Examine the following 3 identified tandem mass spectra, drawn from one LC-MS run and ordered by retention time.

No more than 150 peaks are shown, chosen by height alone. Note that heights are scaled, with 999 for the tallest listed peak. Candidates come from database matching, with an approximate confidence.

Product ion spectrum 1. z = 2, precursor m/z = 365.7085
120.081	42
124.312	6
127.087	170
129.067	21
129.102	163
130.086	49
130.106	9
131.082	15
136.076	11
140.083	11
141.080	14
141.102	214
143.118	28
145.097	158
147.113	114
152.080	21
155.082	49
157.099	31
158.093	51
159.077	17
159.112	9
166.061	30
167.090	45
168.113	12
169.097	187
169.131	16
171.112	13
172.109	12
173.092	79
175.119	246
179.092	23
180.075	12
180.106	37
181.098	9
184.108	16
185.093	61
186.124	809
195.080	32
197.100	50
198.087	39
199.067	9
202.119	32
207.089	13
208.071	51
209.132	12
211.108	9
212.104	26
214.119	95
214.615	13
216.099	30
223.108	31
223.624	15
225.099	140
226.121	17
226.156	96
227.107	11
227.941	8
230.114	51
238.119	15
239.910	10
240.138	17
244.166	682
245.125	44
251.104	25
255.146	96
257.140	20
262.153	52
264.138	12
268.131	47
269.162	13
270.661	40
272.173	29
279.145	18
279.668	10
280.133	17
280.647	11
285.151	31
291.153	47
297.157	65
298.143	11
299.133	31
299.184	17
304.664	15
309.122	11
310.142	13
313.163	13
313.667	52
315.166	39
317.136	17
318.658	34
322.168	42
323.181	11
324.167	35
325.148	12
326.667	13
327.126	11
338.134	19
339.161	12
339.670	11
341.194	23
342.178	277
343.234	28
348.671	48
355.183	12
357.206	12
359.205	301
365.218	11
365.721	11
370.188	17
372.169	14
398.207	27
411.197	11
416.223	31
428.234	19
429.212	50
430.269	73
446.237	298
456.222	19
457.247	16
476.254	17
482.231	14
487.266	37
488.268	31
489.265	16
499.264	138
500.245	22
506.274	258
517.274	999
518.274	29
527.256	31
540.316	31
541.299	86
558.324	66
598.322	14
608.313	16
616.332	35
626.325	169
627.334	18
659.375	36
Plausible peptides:
* ATQSVPK (0.99)
Mods: none
Error: +0.5 ppm
Backbone bonds with an ion: 6 of 6
Protein match: GrpE protein homolog 1, mitochondrial (Grpel1, Q99LP6)
Measured neutral mass: 729.402 Da
Matched peaks: 244.166 y2; 129.102 y1-18; 145.097 a2; 147.113 y1; 226.156 y2-18; 541.299 y5-17; 173.092 b2; 430.269 y4; 558.324 y5; 130.086 y1-17; 155.082 b2-18; 270.661 y5-18^2+; 659.375 y6; 540.316 y5-18; 343.234 y3; 279.668 y5^2+; 130.106 y1-18 isotope

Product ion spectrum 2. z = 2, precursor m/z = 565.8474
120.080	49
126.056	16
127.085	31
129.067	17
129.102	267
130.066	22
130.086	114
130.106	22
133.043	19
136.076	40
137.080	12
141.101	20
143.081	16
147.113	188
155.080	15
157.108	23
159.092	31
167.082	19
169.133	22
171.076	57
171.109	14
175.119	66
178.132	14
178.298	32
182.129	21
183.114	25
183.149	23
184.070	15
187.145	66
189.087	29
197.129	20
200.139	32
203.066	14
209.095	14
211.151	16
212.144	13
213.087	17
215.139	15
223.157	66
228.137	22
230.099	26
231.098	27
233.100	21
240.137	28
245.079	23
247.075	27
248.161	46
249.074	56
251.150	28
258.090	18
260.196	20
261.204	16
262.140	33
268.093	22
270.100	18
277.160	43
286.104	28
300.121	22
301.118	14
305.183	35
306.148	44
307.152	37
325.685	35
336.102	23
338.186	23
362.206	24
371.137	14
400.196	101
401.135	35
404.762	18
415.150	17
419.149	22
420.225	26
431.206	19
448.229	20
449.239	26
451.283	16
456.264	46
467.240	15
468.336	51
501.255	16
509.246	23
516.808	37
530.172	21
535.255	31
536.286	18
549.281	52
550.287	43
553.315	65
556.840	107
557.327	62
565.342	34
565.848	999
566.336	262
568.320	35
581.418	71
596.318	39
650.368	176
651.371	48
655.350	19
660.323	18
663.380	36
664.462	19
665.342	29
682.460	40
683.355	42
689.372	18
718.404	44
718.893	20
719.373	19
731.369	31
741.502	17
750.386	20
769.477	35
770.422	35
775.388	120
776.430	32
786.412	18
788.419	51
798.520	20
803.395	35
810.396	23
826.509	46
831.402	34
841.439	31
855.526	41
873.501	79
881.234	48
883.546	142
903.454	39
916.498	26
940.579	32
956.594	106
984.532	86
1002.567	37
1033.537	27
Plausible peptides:
* RVVLITSGGTK (0.99)
Mods: none
Error: -1.5 ppm
Backbone bonds with an ion: 7 of 10
Protein match: Phosphopantothenate--cysteine ligase (Ppcs, Q8VDG5)
Measured neutral mass: 1129.680 Da
Matched peaks: 565.848 prec^2+; 129.102 y1-18; 147.113 y1; 883.546 b9; 130.086 y1-17; 556.840 prec-18^2+; 956.594 y10-18; 581.418 b5; 557.327 prec-17^2+; 468.336 b4; 248.161 y2; 826.509 b8; 682.460 b6; 663.380 y7; 305.183 y3; 449.239 y5; 362.206 y4; 130.106 y1-18 isotope; 798.520 a8; 664.462 b6-18; 404.762 b8-18^2+

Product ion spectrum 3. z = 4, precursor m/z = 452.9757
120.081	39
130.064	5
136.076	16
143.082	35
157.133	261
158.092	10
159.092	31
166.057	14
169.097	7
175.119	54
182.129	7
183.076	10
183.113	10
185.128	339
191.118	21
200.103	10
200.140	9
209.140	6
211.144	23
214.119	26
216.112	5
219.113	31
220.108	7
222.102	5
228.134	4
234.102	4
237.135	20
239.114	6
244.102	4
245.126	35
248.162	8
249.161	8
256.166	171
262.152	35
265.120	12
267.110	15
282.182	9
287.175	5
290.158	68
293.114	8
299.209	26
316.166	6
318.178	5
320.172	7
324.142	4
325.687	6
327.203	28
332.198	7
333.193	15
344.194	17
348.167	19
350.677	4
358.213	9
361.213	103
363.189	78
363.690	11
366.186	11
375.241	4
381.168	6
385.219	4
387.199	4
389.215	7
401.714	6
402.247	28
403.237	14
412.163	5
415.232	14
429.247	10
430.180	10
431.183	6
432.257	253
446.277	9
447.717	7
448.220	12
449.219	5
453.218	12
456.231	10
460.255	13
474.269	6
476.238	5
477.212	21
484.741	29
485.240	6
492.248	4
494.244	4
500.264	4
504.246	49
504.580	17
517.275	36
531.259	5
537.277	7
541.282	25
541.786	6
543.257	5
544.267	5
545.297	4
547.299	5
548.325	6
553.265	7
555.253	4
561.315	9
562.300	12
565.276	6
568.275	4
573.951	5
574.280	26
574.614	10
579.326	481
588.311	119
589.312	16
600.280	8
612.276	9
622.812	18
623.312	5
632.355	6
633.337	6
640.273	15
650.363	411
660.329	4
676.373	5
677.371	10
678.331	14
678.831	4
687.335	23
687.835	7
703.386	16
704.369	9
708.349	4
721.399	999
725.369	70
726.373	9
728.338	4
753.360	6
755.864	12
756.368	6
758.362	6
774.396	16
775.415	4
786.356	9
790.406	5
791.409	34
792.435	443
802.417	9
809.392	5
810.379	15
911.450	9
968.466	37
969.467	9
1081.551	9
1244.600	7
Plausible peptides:
* AQVHEYLGWHADNIR (0.90)
Mods: none
Error: -0.9 ppm
Backbone bonds with an ion: 12 of 14
Protein match: Glutathione S-transferase theta-2 (Gstt2, Q61133)
Measured neutral mass: 1807.874 Da
Matched peaks: 588.311 y5; 363.189 y6^2+; 725.369 y6; 175.119 y1; 504.246 y12^3+; 968.466 y8; 517.275 y4; 159.092 Imm-W; 484.741 y8^2+; 402.247 y3; 541.282 y9^2+; 687.335 y11^2+; 622.812 y10^2+; 504.580 y12^3+ isotope; 136.076 Imm-Y; 589.312 y5 isotope; 678.331 y11-18^2+; 755.864 y12^2+; 363.690 y6^2+ isotope; 200.103 b2; 183.076 b2-17; 456.231 y7^2+; 158.092 y1-17; 1081.551 y9; 726.373 y6 isotope; 911.450 y7; 969.467 y8 isotope; 447.717 y7-17^2+; 537.277 a5; 687.835 y11^2+ isotope; 756.368 y12^2+ isotope; 541.786 y9^2+ isotope; 485.240 y8^2+ isotope; 565.276 b5; 623.312 y10^2+ isotope; 678.831 y11-18^2+ isotope; 728.338 b6; 385.219 y3-17; 708.349 y6-17
Likely interfering peptide: LAAAFAVSR, 2+, precursor 453.26. Ions: 185.128 b2; 256.166 b3; 262.152 y2; 327.203 b4; 432.257 y4; 474.269 b5; 579.326 y5; 650.363 y6; 721.399 y7; 792.435 y8

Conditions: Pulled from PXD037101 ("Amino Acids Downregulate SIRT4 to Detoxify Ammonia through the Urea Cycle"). Sample source (organism): Mus musculus. The study asks how amino acids regulate ammonia removal and shows that SIRT4 removes lysine carbamylation from ornithine transcarbamylase (OTC K307) to inactivate it. These two runs are carbamyl-lysine-enriched peptide analyses of mouse liver, used to screen for carbamylated proteins. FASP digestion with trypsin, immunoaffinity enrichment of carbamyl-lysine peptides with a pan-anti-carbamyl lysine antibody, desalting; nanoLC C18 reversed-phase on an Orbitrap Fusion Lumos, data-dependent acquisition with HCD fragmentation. Conditions of this sample: material: liver; extract: carbamyl-lysine peptide immunoenrichment. Proteolysis: trypsin. Fragment spectra were generated by HCD and measured on Orbitrap Fusion Lumos.